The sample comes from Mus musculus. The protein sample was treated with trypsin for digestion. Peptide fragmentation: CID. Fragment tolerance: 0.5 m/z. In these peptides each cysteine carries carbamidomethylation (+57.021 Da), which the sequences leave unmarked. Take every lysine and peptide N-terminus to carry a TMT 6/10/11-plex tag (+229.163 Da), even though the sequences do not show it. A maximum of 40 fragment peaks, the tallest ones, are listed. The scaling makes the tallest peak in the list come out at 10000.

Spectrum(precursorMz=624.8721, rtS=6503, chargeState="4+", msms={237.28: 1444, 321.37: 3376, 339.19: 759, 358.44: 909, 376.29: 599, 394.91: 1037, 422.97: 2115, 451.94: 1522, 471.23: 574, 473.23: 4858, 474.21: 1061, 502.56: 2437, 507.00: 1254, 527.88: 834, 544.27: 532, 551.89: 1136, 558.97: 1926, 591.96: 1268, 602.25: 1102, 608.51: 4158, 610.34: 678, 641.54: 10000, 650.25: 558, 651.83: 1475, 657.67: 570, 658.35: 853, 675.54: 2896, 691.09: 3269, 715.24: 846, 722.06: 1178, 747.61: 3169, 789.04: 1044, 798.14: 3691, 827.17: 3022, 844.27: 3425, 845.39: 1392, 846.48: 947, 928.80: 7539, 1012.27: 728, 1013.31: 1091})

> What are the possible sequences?
AMAVLEPLQVVITNFPAPK, confident

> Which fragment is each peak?
y2++ 237.28
y4++ 321.37
y1 376.29
y5++ 394.91
y6++ 451.94
b7++ 471.23
y2 473.23
y2 M+1 474.21
y7++ 502.56
b8++ 527.88
y3 544.27
y8++ 558.97
b9++ 591.96
b4 602.25
y9++ 608.51
b10++ or y4 641.54
y10++ 658.35
b11++ 691.09
b5 715.24
y11++ 722.06
b12++ 747.61
b13-H2O++ 789.04
b13++ 798.14
y13++ 827.17
b6 844.27
b6 M+1 845.39
b15++ 928.80